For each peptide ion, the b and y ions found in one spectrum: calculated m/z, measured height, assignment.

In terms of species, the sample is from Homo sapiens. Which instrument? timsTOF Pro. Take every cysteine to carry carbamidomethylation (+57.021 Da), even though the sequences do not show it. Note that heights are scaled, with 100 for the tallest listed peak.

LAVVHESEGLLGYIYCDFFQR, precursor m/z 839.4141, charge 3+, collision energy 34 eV
436.690 97 y6++
450.246 85 y3
461.735 24 b9++
574.819 19 b11++
597.314 90 y4
603.330 90 b12++
649.367 41 b6
712.341 47 y5
741.348 100 y11++
865.441 75 b8
872.372 91 y6
922.463 75 b9
998.959 61 y16++
1035.435 67 y7
1035.547 72 b10
1148.519 9 y8
1148.631 19 b11
1166.557 41 y19++
1205.652 39 b12
1311.583 23 y9
1368.604 22 y10
1368.716 33 b13

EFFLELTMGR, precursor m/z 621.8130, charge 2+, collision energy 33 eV
277.118 85 b2
363.181 70 y3
424.187 42 b3
464.229 68 y4
537.271 44 b4
577.313 33 y5
666.313 77 b5
706.355 100 y6
779.397 55 b6
819.439 44 y7
966.508 64 y8

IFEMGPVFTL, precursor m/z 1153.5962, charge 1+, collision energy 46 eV
576.339 44 y5
578.264 76 b5
633.361 18 y6
764.401 47 y7
774.385 36 b7
893.444 41 y8
921.454 55 b8
1022.502 100 b9

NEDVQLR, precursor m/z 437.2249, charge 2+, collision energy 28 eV
244.093 12 b2
288.203 13 y2
359.120 8 b3
416.262 18 y3
515.330 64 y4
630.357 100 y5
759.400 13 y6

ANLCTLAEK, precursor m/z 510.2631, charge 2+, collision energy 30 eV
299.171 68 b3
347.193 51 y3
460.277 56 y4
560.250 74 b5
561.324 59 y5
721.355 100 y6
834.439 71 y7
873.413 51 b8
948.482 44 y8